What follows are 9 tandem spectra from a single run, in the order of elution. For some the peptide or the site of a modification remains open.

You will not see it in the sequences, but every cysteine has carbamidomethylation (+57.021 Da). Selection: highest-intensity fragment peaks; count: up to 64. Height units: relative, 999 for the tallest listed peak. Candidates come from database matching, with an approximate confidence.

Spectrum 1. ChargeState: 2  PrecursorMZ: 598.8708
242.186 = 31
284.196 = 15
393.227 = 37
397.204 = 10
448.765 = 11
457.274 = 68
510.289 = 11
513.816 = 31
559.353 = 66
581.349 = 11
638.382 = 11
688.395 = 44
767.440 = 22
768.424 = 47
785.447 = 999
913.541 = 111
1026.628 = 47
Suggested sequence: GILKPEGLLTR (confident)
Modifications: none
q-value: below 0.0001
Protein: Small ribosomal subunit protein uS9 (rpsI, A0A444VUA6)
Protein positions: 94-104
Order not shown by the fragments: G1-I2, G7-R11
Matched peaks:
242.186 = 31 <internal-LK>
284.196 = 15 <b3>
393.227 = 37 <y7++>
397.204 = 10 <internal-PEGL>
448.765 = 11 <y8-NH3++>
457.274 = 68 <y8++>
510.289 = 11 <internal-PEGLL>
513.816 = 31 <y9++>
559.353 = 66 <y5>
581.349 = 11 <n/a>
638.382 = 11 <b6>
688.395 = 44 <y6>
767.440 = 22 <y7-H2O>
768.424 = 47 <y7-NH3>
785.447 = 999 <y7>
913.541 = 111 <y8>
1026.628 = 47 <y9>

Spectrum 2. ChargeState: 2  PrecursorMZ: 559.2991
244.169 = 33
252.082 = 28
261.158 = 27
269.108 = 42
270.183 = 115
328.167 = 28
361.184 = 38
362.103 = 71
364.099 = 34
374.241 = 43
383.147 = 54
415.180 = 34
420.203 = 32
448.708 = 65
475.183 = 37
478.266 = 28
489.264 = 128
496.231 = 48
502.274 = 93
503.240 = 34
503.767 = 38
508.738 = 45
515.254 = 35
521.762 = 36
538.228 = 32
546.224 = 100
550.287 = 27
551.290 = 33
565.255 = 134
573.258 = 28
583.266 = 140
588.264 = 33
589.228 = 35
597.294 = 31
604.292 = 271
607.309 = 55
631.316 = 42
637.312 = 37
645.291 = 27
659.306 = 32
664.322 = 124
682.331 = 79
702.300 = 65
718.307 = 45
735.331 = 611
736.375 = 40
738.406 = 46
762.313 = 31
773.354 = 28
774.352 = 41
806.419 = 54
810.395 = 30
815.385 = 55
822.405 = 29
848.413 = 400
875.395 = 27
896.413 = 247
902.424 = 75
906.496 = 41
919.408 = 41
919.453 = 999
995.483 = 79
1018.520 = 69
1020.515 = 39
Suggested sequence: VVALMDDLNK (confident)
Modifications: none
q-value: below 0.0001
Order not shown by the fragments: N9-K10
Matched peaks:
244.169 = 33 <n/a>
252.082 = 28 <n/a>
261.158 = 27 <y2>
269.108 = 42 <n/a>
270.183 = 115 <b3>
328.167 = 28 <n/a>
361.184 = 38 <n/a>
362.103 = 71 <internal-MDD>
364.099 = 34 <n/a>
374.241 = 43 <y3>
383.147 = 54 <n/a>
415.180 = 34 <n/a>
420.203 = 32 <n/a>
448.708 = 65 <n/a>
475.183 = 37 <internal-LMDD>
478.266 = 28 <n/a>
489.264 = 128 <y4>
496.231 = 48 <n/a>
502.274 = 93 <n/a>
503.240 = 34 <n/a>
503.767 = 38 <n/a>
508.738 = 45 <n/a>
515.254 = 35 <n/a>
521.762 = 36 <n/a>
538.228 = 32 <n/a>
546.224 = 100 <n/a>
550.287 = 27 <precursor-H2O++>
551.290 = 33 <n/a>
565.255 = 134 <n/a>
573.258 = 28 <n/a>
583.266 = 140 <n/a>
588.264 = 33 <n/a>
589.228 = 35 <n/a>
597.294 = 31 <n/a>
604.292 = 271 <y5>
607.309 = 55 <n/a>
631.316 = 42 <n/a>
637.312 = 37 <n/a>
645.291 = 27 <n/a>
659.306 = 32 <n/a>
664.322 = 124 <n/a>
682.331 = 79 <n/a>
702.300 = 65 <n/a>
718.307 = 45 <y6-NH3>
735.331 = 611 <y6>
736.375 = 40 <n/a>
738.406 = 46 <n/a>
762.313 = 31 <n/a>
773.354 = 28 <n/a>
774.352 = 41 <n/a>
806.419 = 54 <n/a>
810.395 = 30 <n/a>
815.385 = 55 <n/a>
822.405 = 29 <n/a>
848.413 = 400 <y7>
875.395 = 27 <n/a>
896.413 = 247 <n/a>
902.424 = 75 <y8-NH3>
906.496 = 41 <n/a>
919.408 = 41 <n/a>
919.453 = 999 <y8>
995.483 = 79 <n/a>
1018.520 = 69 <y9>
1020.515 = 39 <n/a>

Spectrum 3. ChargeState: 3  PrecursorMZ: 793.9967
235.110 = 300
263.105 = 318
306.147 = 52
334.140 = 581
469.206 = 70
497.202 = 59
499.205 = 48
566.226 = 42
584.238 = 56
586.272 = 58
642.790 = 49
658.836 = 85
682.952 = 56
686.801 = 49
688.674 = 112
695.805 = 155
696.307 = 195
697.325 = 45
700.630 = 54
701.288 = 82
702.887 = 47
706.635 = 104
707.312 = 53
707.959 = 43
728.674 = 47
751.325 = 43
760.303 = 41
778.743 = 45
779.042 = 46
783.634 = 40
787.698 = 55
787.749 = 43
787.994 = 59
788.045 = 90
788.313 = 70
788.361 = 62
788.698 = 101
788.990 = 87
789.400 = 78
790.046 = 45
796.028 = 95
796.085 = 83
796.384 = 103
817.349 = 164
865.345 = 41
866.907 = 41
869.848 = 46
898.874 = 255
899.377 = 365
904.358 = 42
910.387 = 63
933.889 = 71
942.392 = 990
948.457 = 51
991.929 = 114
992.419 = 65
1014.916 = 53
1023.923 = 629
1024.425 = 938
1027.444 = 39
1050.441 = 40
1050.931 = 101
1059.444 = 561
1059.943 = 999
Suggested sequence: DFAYSYNEPM(ox)HNDYFWHK (fairly confident)
Modifications: oxidation on M10
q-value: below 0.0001
Protein: GldK (pkn1_2, A0A1G5KD68)
Protein positions: 249-266
Order not shown by the fragments: D1-F2, N7-E8, P9-K18
Matched peaks:
235.110 = 300 <a2>
263.105 = 318 <b2>
306.147 = 52 <a3>
334.140 = 581 <b3>
469.206 = 70 <a4>
497.202 = 59 <b4>
499.205 = 48 <n/a>
566.226 = 42 <b5-H2O>
584.238 = 56 <b5>
586.272 = 58 <n/a>
642.790 = 49 <n/a>
658.836 = 85 <n/a>
682.952 = 56 <y15+++>
686.801 = 49 <y10-H2O++>
688.674 = 112 <n/a>
695.805 = 155 <y10++>
696.307 = 195 <y10++ isotope>
697.325 = 45 <n/a>
700.630 = 54 <n/a>
701.288 = 82 <n/a>
702.887 = 47 <n/a>
706.635 = 104 <y16+++>
707.312 = 53 <n/a>
707.959 = 43 <n/a>
728.674 = 47 <n/a>
751.325 = 43 <y11-H2O++>
760.303 = 41 <n/a>
778.743 = 45 <n/a>
779.042 = 46 <n/a>
783.634 = 40 <n/a>
787.698 = 55 <n/a>
787.749 = 43 <n/a>
787.994 = 59 <precursor-H2O+++>
788.045 = 90 <n/a>
788.313 = 70 <precursor-NH3+++>
788.361 = 62 <n/a>
788.698 = 101 <n/a>
788.990 = 87 <n/a>
789.400 = 78 <n/a>
790.046 = 45 <n/a>
796.028 = 95 <n/a>
796.085 = 83 <n/a>
796.384 = 103 <n/a>
817.349 = 164 <y12++>
865.345 = 41 <n/a>
866.907 = 41 <n/a>
869.848 = 46 <n/a>
898.874 = 255 <y13++>
899.377 = 365 <y13++ isotope>
904.358 = 42 <n/a>
910.387 = 63 <n/a>
933.889 = 71 <y14-NH3++>
942.392 = 990 <y14++>
948.457 = 51 <n/a>
991.929 = 114 <y15-CH4SO++>
992.419 = 65 <y7-NH3>
1014.916 = 53 <y15-H2O++>
1023.923 = 629 <y15++>
1024.425 = 938 <y15++ isotope>
1027.444 = 39 <y16-CH4SO++>
1050.441 = 40 <y16-H2O++>
1050.931 = 101 <y16-NH3++>
1059.444 = 561 <y16++>
1059.943 = 999 <y16++ isotope>

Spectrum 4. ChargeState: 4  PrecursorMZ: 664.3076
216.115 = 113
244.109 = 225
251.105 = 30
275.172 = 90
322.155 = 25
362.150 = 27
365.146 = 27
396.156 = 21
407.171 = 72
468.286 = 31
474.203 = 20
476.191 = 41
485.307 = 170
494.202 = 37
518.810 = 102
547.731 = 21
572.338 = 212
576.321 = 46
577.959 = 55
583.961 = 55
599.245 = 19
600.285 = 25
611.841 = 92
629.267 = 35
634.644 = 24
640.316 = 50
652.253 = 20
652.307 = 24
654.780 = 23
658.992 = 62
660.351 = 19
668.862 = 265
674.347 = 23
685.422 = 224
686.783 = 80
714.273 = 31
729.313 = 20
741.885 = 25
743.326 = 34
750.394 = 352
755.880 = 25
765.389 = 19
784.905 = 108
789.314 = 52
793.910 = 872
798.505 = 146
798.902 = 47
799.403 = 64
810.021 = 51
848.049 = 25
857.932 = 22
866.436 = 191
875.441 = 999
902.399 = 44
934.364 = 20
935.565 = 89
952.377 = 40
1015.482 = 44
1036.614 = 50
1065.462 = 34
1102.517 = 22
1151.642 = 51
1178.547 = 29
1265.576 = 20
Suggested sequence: LILEHTSPDYIDYFHQM(ox)SASDR (fairly confident)
Modifications: oxidation on M17
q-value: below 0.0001
Order not shown by the fragments: L3-E4, H5-Y10, Y13-F14, H15-R22
Matched peaks:
216.115 = 113 <n/a>
244.109 = 225 <n/a>
251.105 = 30 <n/a>
275.172 = 90 <n/a>
322.155 = 25 <n/a>
362.150 = 27 <n/a>
365.146 = 27 <n/a>
396.156 = 21 <n/a>
407.171 = 72 <n/a>
468.286 = 31 <n/a>
474.203 = 20 <y8++>
476.191 = 41 <n/a>
485.307 = 170 <n/a>
494.202 = 37 <n/a>
518.810 = 102 <n/a>
547.731 = 21 <n/a>
572.338 = 212 <n/a>
576.321 = 46 <n/a>
577.959 = 55 <n/a>
583.961 = 55 <n/a>
599.245 = 19 <n/a>
600.285 = 25 <n/a>
611.841 = 92 <n/a>
629.267 = 35 <y10++>
634.644 = 24 <n/a>
640.316 = 50 <n/a>
652.253 = 20 <n/a>
652.307 = 24 <n/a>
654.780 = 23 <y11-CH4SO++>
658.992 = 62 <n/a>
660.351 = 19 <n/a>
668.862 = 265 <n/a>
674.347 = 23 <n/a>
685.422 = 224 <n/a>
686.783 = 80 <y11++>
714.273 = 31 <n/a>
729.313 = 20 <y18+++>
741.885 = 25 <n/a>
743.326 = 34 <y12++>
750.394 = 352 <n/a>
755.880 = 25 <n/a>
765.389 = 19 <n/a>
784.905 = 108 <n/a>
789.314 = 52 <n/a>
793.910 = 872 <n/a>
798.505 = 146 <n/a>
798.902 = 47 <n/a>
799.403 = 64 <n/a>
810.021 = 51 <y20+++>
848.049 = 25 <n/a>
857.932 = 22 <n/a>
866.436 = 191 <n/a>
875.441 = 999 <n/a>
902.399 = 44 <n/a>
934.364 = 20 <n/a>
935.565 = 89 <n/a>
952.377 = 40 <n/a>
1015.482 = 44 <n/a>
1036.614 = 50 <n/a>
1065.462 = 34 <n/a>
1102.517 = 22 <n/a>
1151.642 = 51 <n/a>
1178.547 = 29 <n/a>
1265.576 = 20 <n/a>
Looks chimeric with: GWYSYNADTHIISPIAGK/3 at m/z 665.00, with b2 = 244.109 | y3 = 275.172 | b3 = 407.171 | y5 = 485.307 | b4 = 494.202 | y6 = 572.338 | y7 = 685.422 | y8 = 798.505 | y9 = 935.565 | y10 = 1036.614 | y11 = 1151.642

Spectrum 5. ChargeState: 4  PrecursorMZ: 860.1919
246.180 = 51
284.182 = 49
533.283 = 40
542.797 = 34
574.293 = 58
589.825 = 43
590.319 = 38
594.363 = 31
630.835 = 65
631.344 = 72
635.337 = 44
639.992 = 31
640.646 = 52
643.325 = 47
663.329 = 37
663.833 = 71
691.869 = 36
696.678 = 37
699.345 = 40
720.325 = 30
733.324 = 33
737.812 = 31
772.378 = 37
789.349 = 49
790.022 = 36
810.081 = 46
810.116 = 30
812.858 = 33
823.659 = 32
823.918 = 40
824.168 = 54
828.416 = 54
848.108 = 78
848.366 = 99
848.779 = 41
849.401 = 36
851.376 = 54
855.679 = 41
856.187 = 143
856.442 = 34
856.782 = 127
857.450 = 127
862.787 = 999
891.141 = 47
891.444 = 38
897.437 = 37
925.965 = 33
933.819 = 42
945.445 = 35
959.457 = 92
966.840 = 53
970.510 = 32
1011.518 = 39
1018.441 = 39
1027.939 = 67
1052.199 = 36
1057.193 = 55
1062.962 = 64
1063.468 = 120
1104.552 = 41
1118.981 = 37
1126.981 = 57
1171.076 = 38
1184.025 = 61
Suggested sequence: IRPNIQLDDITAGIHNNYELHLEQVEQHK (fairly confident)
Modifications: none
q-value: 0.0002
Order not shown by the fragments: I1-I5, Q6-D9, T11-A12, G13-I14, H15-E19, E23-Q27, H28-K29
Matched peaks:
246.180 = 51 <n/a>
284.182 = 49 <n/a>
533.283 = 40 <b9++>
542.797 = 34 <n/a>
574.293 = 58 <y9++>
589.825 = 43 <b10++>
590.319 = 38 <n/a>
594.363 = 31 <b5>
630.835 = 65 <y10++>
631.344 = 72 <b11-H2O++>
635.337 = 44 <n/a>
639.992 = 31 <n/a>
640.646 = 52 <n/a>
643.325 = 47 <n/a>
663.329 = 37 <n/a>
663.833 = 71 <n/a>
691.869 = 36 <n/a>
696.678 = 37 <y17+++>
699.345 = 40 <n/a>
720.325 = 30 <n/a>
733.324 = 33 <n/a>
737.812 = 31 <n/a>
772.378 = 37 <n/a>
789.349 = 49 <n/a>
790.022 = 36 <n/a>
810.081 = 46 <b21+++>
810.116 = 30 <n/a>
812.858 = 33 <n/a>
823.659 = 32 <n/a>
823.918 = 40 <n/a>
824.168 = 54 <n/a>
828.416 = 54 <n/a>
848.108 = 78 <n/a>
848.366 = 99 <n/a>
848.779 = 41 <n/a>
849.401 = 36 <n/a>
851.376 = 54 <n/a>
855.679 = 41 <precursor-H2O++++>
856.187 = 143 <n/a>
856.442 = 34 <n/a>
856.782 = 127 <n/a>
857.450 = 127 <n/a>
862.787 = 999 <n/a>
891.141 = 47 <n/a>
891.444 = 38 <n/a>
897.437 = 37 <y7>
925.965 = 33 <n/a>
933.819 = 42 <n/a>
945.445 = 35 <n/a>
959.457 = 92 <y15++>
966.840 = 53 <n/a>
970.510 = 32 <n/a>
1011.518 = 39 <n/a>
1018.441 = 39 <n/a>
1027.939 = 67 <n/a>
1052.199 = 36 <b27+++>
1057.193 = 55 <n/a>
1062.962 = 64 <n/a>
1063.468 = 120 <n/a>
1104.552 = 41 <n/a>
1118.981 = 37 <n/a>
1126.981 = 57 <n/a>
1171.076 = 38 <n/a>
1184.025 = 61 <n/a>

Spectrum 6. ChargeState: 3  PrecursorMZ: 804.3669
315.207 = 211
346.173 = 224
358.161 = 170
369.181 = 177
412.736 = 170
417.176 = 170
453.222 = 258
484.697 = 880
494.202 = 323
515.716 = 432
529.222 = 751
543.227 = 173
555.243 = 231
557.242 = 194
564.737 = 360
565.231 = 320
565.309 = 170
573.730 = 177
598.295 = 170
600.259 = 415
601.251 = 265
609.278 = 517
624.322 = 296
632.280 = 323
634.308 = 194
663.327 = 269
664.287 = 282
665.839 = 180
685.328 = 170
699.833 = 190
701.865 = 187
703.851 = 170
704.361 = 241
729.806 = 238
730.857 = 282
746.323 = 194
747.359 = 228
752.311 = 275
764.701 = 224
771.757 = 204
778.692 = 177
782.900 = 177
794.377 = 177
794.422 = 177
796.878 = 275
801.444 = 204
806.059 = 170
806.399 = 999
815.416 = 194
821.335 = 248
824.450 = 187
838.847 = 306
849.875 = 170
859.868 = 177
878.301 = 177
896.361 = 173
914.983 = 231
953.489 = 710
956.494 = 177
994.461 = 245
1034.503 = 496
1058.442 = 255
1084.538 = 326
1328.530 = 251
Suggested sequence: KYAEEMSM(ox)AAAQMESLNSLYK (tentative); else KYAEEM(ox)SMAAAQMESLNSLYK (doubtful)
These differ only in where the modification sits.
Matched peaks (first sequence):
315.207 = 211 <n/a>
346.173 = 224 <b3-NH3>
358.161 = 170 <n/a>
369.181 = 177 <n/a>
412.736 = 170 <y7++>
417.176 = 170 <n/a>
453.222 = 258 <n/a>
484.697 = 880 <b8-H2O++>
494.202 = 323 <n/a>
515.716 = 432 <n/a>
529.222 = 751 <b9++>
543.227 = 173 <n/a>
555.243 = 231 <n/a>
557.242 = 194 <n/a>
564.737 = 360 <b10++>
565.231 = 320 <n/a>
565.309 = 170 <n/a>
573.730 = 177 <n/a>
598.295 = 170 <y10-NH3++>
600.259 = 415 <b11++>
601.251 = 265 <n/a>
609.278 = 517 <n/a>
624.322 = 296 <n/a>
632.280 = 323 <n/a>
634.308 = 194 <n/a>
663.327 = 269 <n/a>
664.287 = 282 <b12++>
665.839 = 180 <n/a>
685.328 = 170 <n/a>
699.833 = 190 <n/a>
701.865 = 187 <n/a>
703.851 = 170 <n/a>
704.361 = 241 <y13-H2O++>
729.806 = 238 <b13++>
730.857 = 282 <n/a>
746.323 = 194 <n/a>
747.359 = 228 <n/a>
752.311 = 275 <n/a>
764.701 = 224 <n/a>
771.757 = 204 <n/a>
778.692 = 177 <n/a>
782.900 = 177 <n/a>
794.377 = 177 <n/a>
794.422 = 177 <n/a>
796.878 = 275 <n/a>
801.444 = 204 <n/a>
806.059 = 170 <n/a>
806.399 = 999 <n/a>
815.416 = 194 <n/a>
821.335 = 248 <n/a>
824.450 = 187 <y7>
838.847 = 306 <n/a>
849.875 = 170 <n/a>
859.868 = 177 <n/a>
878.301 = 177 <n/a>
896.361 = 173 <n/a>
914.983 = 231 <n/a>
953.489 = 710 <y8>
956.494 = 177 <n/a>
994.461 = 245 <n/a>
1034.503 = 496 <n/a>
1058.442 = 255 <n/a>
1084.538 = 326 <y9>
1328.530 = 251 <n/a>

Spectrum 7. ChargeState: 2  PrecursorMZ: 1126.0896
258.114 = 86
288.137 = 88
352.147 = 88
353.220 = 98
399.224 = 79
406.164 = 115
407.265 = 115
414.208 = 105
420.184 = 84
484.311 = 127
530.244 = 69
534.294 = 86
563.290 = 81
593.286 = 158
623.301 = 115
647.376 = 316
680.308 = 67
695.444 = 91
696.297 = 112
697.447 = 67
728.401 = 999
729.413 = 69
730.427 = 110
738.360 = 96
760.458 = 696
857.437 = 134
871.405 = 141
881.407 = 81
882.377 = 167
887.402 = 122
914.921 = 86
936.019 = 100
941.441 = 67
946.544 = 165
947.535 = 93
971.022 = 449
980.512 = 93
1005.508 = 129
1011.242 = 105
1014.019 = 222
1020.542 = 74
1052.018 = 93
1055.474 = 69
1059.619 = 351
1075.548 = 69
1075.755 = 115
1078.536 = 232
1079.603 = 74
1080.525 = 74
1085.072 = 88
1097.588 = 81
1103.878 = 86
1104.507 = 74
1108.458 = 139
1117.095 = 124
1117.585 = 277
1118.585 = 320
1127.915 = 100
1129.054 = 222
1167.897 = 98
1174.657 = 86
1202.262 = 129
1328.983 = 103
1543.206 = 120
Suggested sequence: IKLEYIWLDGYEPTQNLR (confident)
Modifications: none
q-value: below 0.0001
Order not shown by the fragments: I1-K2, L3-E4, G10-Y11, P13-R18
Matched peaks:
258.114 = 86 <n/a>
288.137 = 88 <n/a>
352.147 = 88 <n/a>
353.220 = 98 <n/a>
399.224 = 79 <n/a>
406.164 = 115 <n/a>
407.265 = 115 <n/a>
414.208 = 105 <n/a>
420.184 = 84 <n/a>
484.311 = 127 <b4>
530.244 = 69 <n/a>
534.294 = 86 <internal-KLEY>
563.290 = 81 <n/a>
593.286 = 158 <n/a>
623.301 = 115 <n/a>
647.376 = 316 <b5>
680.308 = 67 <n/a>
695.444 = 91 <n/a>
696.297 = 112 <n/a>
697.447 = 67 <n/a>
728.401 = 999 <y6>
729.413 = 69 <n/a>
730.427 = 110 <n/a>
738.360 = 96 <n/a>
760.458 = 696 <b6>
857.437 = 134 <y7>
871.405 = 141 <n/a>
881.407 = 81 <n/a>
882.377 = 167 <n/a>
887.402 = 122 <n/a>
914.921 = 86 <n/a>
936.019 = 100 <n/a>
941.441 = 67 <n/a>
946.544 = 165 <b7>
947.535 = 93 <n/a>
971.022 = 449 <n/a>
980.512 = 93 <n/a>
1005.508 = 129 <y16++>
1011.242 = 105 <n/a>
1014.019 = 222 <n/a>
1020.542 = 74 <n/a>
1052.018 = 93 <n/a>
1055.474 = 69 <n/a>
1059.619 = 351 <b8>
1075.548 = 69 <n/a>
1075.755 = 115 <n/a>
1078.536 = 232 <n/a>
1079.603 = 74 <n/a>
1080.525 = 74 <n/a>
1085.072 = 88 <n/a>
1097.588 = 81 <n/a>
1103.878 = 86 <n/a>
1104.507 = 74 <n/a>
1108.458 = 139 <n/a>
1117.095 = 124 <precursor-H2O++>
1117.585 = 277 <precursor-NH3++>
1118.585 = 320 <n/a>
1127.915 = 100 <n/a>
1129.054 = 222 <n/a>
1167.897 = 98 <n/a>
1174.657 = 86 <b9>
1202.262 = 129 <n/a>
1328.983 = 103 <n/a>
1543.206 = 120 <n/a>

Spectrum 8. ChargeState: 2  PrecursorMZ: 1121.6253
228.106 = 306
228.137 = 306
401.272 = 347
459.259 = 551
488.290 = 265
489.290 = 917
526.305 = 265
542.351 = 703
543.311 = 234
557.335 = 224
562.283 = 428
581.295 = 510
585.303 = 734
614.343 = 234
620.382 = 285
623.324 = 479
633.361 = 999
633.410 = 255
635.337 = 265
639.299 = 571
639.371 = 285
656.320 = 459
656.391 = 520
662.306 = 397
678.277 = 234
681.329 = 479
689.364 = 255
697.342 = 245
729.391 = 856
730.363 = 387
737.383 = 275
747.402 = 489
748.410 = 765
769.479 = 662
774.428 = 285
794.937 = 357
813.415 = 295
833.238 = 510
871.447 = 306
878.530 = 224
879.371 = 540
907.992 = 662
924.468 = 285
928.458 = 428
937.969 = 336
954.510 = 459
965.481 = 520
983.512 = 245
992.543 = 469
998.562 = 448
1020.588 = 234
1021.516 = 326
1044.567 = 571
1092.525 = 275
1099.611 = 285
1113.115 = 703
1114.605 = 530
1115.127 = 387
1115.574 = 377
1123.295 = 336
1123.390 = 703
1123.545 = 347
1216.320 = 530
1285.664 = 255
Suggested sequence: TTLINILHEAYLLNPEFIK (fairly confident)
Modifications: none
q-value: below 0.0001
Order not shown by the fragments: L3-N5, H8-Y11, P15-K19
Matched peaks:
228.106 = 306 <n/a>
228.137 = 306 <n/a>
401.272 = 347 <n/a>
459.259 = 551 <n/a>
488.290 = 265 <n/a>
489.290 = 917 <n/a>
526.305 = 265 <n/a>
542.351 = 703 <n/a>
543.311 = 234 <b5>
557.335 = 224 <n/a>
562.283 = 428 <n/a>
581.295 = 510 <n/a>
585.303 = 734 <n/a>
614.343 = 234 <n/a>
620.382 = 285 <n/a>
623.324 = 479 <n/a>
633.361 = 999 <y5>
633.410 = 255 <n/a>
635.337 = 265 <b11++>
639.299 = 571 <n/a>
639.371 = 285 <b6-NH3>
656.320 = 459 <n/a>
656.391 = 520 <b6>
662.306 = 397 <n/a>
678.277 = 234 <n/a>
681.329 = 479 <n/a>
689.364 = 255 <n/a>
697.342 = 245 <n/a>
729.391 = 856 <y6-H2O>
730.363 = 387 <y6-NH3>
737.383 = 275 <y12++>
747.402 = 489 <y6>
748.410 = 765 <n/a>
769.479 = 662 <b7>
774.428 = 285 <n/a>
794.937 = 357 <n/a>
813.415 = 295 <n/a>
833.238 = 510 <n/a>
871.447 = 306 <n/a>
878.530 = 224 <n/a>
879.371 = 540 <n/a>
907.992 = 662 <n/a>
924.468 = 285 <n/a>
928.458 = 428 <n/a>
937.969 = 336 <n/a>
954.510 = 459 <n/a>
965.481 = 520 <n/a>
983.512 = 245 <b17-NH3++>
992.543 = 469 <n/a>
998.562 = 448 <n/a>
1020.588 = 234 <y17++>
1021.516 = 326 <n/a>
1044.567 = 571 <n/a>
1092.525 = 275 <n/a>
1099.611 = 285 <n/a>
1113.115 = 703 <precursor-NH3++>
1114.605 = 530 <n/a>
1115.127 = 387 <n/a>
1115.574 = 377 <n/a>
1123.295 = 336 <n/a>
1123.390 = 703 <n/a>
1123.545 = 347 <n/a>
1216.320 = 530 <n/a>
1285.664 = 255 <n/a>

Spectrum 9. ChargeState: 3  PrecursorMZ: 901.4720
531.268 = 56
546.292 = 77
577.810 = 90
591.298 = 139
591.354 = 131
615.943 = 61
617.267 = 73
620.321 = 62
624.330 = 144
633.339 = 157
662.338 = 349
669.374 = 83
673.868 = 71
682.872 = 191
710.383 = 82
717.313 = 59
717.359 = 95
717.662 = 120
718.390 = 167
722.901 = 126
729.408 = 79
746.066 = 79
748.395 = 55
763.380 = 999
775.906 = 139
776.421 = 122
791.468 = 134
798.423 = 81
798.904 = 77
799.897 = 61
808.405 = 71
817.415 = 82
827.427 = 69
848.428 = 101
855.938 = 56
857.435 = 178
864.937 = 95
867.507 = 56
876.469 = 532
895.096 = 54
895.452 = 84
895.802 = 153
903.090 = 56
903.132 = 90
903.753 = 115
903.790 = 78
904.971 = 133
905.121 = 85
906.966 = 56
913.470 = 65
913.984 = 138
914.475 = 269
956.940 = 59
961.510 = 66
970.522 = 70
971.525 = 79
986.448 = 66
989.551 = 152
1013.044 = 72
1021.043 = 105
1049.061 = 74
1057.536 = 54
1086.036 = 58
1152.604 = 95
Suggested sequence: SKYIVTVSTGATGVADYLLTADDITK (fairly confident)
Modifications: none
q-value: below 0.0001
Order not shown by the fragments: S1-V5, T6-V7, S8-A11, T12-G13, D22-K26
Matched peaks:
531.268 = 56 <n/a>
546.292 = 77 <n/a>
577.810 = 90 <n/a>
591.298 = 139 <y5>
591.354 = 131 <b5>
615.943 = 61 <n/a>
617.267 = 73 <n/a>
620.321 = 62 <n/a>
624.330 = 144 <b13-H2O++>
633.339 = 157 <b13++>
662.338 = 349 <y6>
669.374 = 83 <n/a>
673.868 = 71 <b14-H2O++>
682.872 = 191 <b14++>
710.383 = 82 <y13-H2O++>
717.313 = 59 <n/a>
717.359 = 95 <n/a>
717.662 = 120 <n/a>
718.390 = 167 <b15++>
722.901 = 126 <n/a>
729.408 = 79 <n/a>
746.066 = 79 <n/a>
748.395 = 55 <n/a>
763.380 = 999 <y7>
775.906 = 139 <b16++>
776.421 = 122 <n/a>
791.468 = 134 <b7>
798.423 = 81 <y15++>
798.904 = 77 <n/a>
799.897 = 61 <n/a>
808.405 = 71 <n/a>
817.415 = 82 <n/a>
827.427 = 69 <n/a>
848.428 = 101 <b17-H2O++>
855.938 = 56 <n/a>
857.435 = 178 <b17++>
864.937 = 95 <n/a>
867.507 = 56 <n/a>
876.469 = 532 <y8>
895.096 = 54 <n/a>
895.452 = 84 <n/a>
895.802 = 153 <precursor-NH3+++>
903.090 = 56 <n/a>
903.132 = 90 <n/a>
903.753 = 115 <n/a>
903.790 = 78 <n/a>
904.971 = 133 <b18-H2O++>
905.121 = 85 <n/a>
906.966 = 56 <n/a>
913.470 = 65 <n/a>
913.984 = 138 <b18++>
914.475 = 269 <n/a>
956.940 = 59 <n/a>
961.510 = 66 <b19-H2O++>
970.522 = 70 <b19++>
971.525 = 79 <y9-H2O>
986.448 = 66 <n/a>
989.551 = 152 <y9>
1013.044 = 72 <n/a>
1021.043 = 105 <b20++>
1049.061 = 74 <n/a>
1057.536 = 54 <n/a>
1086.036 = 58 <n/a>
1152.604 = 95 <y10>

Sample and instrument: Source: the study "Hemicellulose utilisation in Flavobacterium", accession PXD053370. The sample was taken from Flavobacterium sp. F52. Experimental condition: strain: DSM2064 (UW101); material: whole cells; medium: minimal A medium with xyloglucan. The peptides result from digestion with trypsin. Measured on Orbitrap Fusion.